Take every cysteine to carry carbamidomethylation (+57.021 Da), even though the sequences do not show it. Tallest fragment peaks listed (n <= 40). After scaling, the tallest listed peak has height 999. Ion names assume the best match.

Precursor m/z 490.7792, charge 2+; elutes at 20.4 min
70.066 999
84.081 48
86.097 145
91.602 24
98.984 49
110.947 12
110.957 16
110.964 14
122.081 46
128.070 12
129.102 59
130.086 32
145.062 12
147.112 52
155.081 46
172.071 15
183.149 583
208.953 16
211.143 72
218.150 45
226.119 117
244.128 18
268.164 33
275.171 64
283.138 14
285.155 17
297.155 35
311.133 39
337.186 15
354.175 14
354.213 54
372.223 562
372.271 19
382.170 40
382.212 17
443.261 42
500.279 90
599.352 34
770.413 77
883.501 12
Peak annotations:
- y1 +K, 147.112
- y2 +A, 218.150
- y3 +G, 275.171
- y4 +P, 372.223
- y5 +A, 443.261
- y6 +G, 500.279
- y7 +V, 599.352
- y9 +GN, 770.413
- y10 +I, 883.501
- b2 +PI, 211.143
- b3 +G, 268.164
- b4 +N, 382.212
- y1-H2O, 129.102
- y1-NH3, 130.086
- y4-H2O, 354.213
- a2, 183.149
- internal-PG, 155.081
- internal-GN, 172.071
- internal-GAP, 226.119
- internal-GAPG, 283.138
- internal-IGN, 285.155
- internal-APGA, 297.155
- imm(P), 70.066
- imm(K-NH3), 84.081
- imm(L/I), 86.097
Potential peptides:
* PIGNVGAPGAK - very strong
Precursor mass error: -1.3 ppm
Matched intensity: 90%
Backbone bonds with an ion: 10 of 10
Observed mass: 979.544 Da

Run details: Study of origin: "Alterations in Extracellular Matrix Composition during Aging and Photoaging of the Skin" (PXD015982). Sample details: organism: Homo sapiens; material: skin, hip; extract: insoluble ECM fraction (CNBr digest). Proteolysis: trypsin. Data acquired on LTQ Orbitrap Velos.